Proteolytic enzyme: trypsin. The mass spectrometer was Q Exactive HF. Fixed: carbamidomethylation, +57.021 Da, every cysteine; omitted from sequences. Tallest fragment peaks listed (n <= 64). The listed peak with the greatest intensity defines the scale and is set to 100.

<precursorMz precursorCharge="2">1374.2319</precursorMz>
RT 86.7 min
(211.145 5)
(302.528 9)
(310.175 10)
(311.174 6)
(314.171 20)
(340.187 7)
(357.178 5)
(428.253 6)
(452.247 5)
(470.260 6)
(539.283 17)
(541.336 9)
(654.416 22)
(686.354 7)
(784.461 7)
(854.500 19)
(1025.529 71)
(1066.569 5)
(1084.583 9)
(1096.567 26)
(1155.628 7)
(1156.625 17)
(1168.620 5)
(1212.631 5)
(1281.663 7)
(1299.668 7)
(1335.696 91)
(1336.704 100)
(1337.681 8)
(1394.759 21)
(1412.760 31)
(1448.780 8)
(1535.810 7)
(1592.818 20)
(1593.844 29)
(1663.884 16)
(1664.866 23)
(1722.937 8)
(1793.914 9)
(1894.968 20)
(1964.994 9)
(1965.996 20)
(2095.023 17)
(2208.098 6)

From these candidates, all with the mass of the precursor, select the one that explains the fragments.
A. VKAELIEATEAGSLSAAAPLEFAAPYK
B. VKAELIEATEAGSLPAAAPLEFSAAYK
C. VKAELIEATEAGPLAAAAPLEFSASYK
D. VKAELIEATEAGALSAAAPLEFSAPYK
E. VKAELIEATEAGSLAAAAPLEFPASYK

B fits best.

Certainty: near certain, 99%
Interpreted peaks: 310.18: y2, 452.25: y4, 539.28: y5, 686.35: y6, 1025.53: y9, 1096.57: y10, 1335.70: y13, 1448.78: y14, 1535.81: y15, 1592.82: y16, 1663.88: y17, 1964.99: y20, 428.25: b4, 541.34: b5, 654.42: b6, 854.50: b8, 1084.58: b10, 1155.63: b11, 1212.63: b12, 1299.67: b13, 1412.76: b14, 1722.94: b18, 211.15: b2-NH3, 1066.57: b10-H2O, 1281.66: b13-H2O, 1394.76: b14-H2O, 314.17: internal-AEL, 340.19: internal-PLE, 1336.70: y13 M+1, 1966.00: y20 M+1